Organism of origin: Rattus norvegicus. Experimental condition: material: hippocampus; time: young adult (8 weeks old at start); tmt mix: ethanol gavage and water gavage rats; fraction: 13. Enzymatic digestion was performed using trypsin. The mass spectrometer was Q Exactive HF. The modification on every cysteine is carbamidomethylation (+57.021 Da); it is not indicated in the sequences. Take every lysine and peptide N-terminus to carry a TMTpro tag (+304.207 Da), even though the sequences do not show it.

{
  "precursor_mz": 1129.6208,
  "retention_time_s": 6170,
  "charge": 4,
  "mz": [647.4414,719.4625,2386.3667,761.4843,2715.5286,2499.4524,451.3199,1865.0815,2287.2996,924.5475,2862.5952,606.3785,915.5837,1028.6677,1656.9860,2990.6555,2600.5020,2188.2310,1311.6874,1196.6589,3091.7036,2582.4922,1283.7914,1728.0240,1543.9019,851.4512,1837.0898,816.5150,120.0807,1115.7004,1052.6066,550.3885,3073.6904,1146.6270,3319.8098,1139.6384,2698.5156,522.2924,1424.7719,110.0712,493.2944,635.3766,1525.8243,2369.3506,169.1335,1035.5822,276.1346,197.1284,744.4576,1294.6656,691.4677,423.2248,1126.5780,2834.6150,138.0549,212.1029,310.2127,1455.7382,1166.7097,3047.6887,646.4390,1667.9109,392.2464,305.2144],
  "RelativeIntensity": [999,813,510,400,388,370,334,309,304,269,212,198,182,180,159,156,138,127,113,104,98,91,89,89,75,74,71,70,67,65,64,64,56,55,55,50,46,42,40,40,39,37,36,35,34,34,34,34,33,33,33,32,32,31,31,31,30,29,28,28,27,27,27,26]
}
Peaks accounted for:
  451.3199 y1
  550.3885 y2
  647.4414 y3
  761.4843 y4
  924.5475 y5
  1052.6066 y6
  1139.6384 y7
  1196.6589 y8
  1311.6874 y9
  1424.7719 y10
  1525.8243 y11
  392.2464 b1
  493.2944 b2
  606.3785 b3
  719.4625 b4
  816.5150 b5
  915.5837 b6
  1028.6677 b7
  1115.7004 b8
  1543.9019 b12
  1656.9860 b13
  1728.0240 b14
  1865.0815 b15
  2188.2310 b18
  2287.2996 b19
  2386.3667 b20
  2499.4524 b21
  2600.5020 b22
  2715.5286 b23
  2862.5952 b24
  2990.6555 b25
  3091.7036 b26
  3319.8098 b28
  744.4576 y4-NH3
  1035.5822 y6-NH3
  1294.6656 y9-NH3
  1283.7914 b10-H2O
  2369.3506 b20-NH3
  2582.4922 b22-H2O
  2698.5156 b23-NH3
  3073.6904 b26-H2O
  691.4677 a4
  1837.0898 a15
  2834.6150 a24
  169.1335 internal PV-CO
  197.1284 internal PV
  212.1029 internal NP
  276.1346 internal FQ
  310.2127 internal IPV
  423.2248 internal PPEV
  522.2924 internal PPEVV
  635.3766 internal PPEVVL
  110.0712 imm. H
  120.0807 imm. F
  305.2144 whole tag
Interpretation: STLIPVLSSVQNLAHPPEVVLTDFQTLDGSQYNPVK, 0.99
Mods: only the fixed ones
Monoisotopic mass: 4514.4558 Da
Mass error: -0.4 ppm
Backbone bonds with an ion: 30 of 35
Observed mass: 4514.454 Da